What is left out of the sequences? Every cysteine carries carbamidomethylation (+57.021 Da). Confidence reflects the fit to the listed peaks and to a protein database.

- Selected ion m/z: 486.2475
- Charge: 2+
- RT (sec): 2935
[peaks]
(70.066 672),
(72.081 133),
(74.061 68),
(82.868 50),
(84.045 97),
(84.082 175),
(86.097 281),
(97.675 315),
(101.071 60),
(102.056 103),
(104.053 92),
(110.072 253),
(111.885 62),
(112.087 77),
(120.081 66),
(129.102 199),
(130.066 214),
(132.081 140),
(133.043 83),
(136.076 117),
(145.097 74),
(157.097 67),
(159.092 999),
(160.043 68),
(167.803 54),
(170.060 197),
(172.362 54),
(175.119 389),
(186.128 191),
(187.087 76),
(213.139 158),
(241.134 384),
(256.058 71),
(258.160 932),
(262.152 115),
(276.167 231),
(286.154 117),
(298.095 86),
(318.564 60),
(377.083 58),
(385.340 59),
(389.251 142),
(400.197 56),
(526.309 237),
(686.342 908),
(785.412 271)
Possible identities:
#1 WVCHLTR (high, 99%)
Modified residues: only the fixed ones
Mass error: -0.3 ppm
Intensity explained: 55%
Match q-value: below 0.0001
Protein: Uncharacterized protein (LtaPh_3001100, A0A640KMV1)
Observed mass: 970.480 Da
Residues the ladder does not order: none
Explained peaks: imm. V (72.081) | imm. T (74.061) | imm. L/I (86.097) | imm. H (110.072) | imm. R-NH3 (112.087) | imm. C(cam) (133.043) | imm. W (159.092) | y1 (175.119) | a2 (258.160) | y2 (276.167) | b2 (286.154) | y3 (389.251) | y4 (526.309) | y5 (686.342) | y6 (785.412)

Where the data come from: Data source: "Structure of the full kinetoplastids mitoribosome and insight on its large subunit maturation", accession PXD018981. The study's record names Leishmania tarentolae and Trypanosoma cruzi cruzi. The proteins were cleaved with trypsin. Fragmentation by HCD; spectra measured on Q Exactive.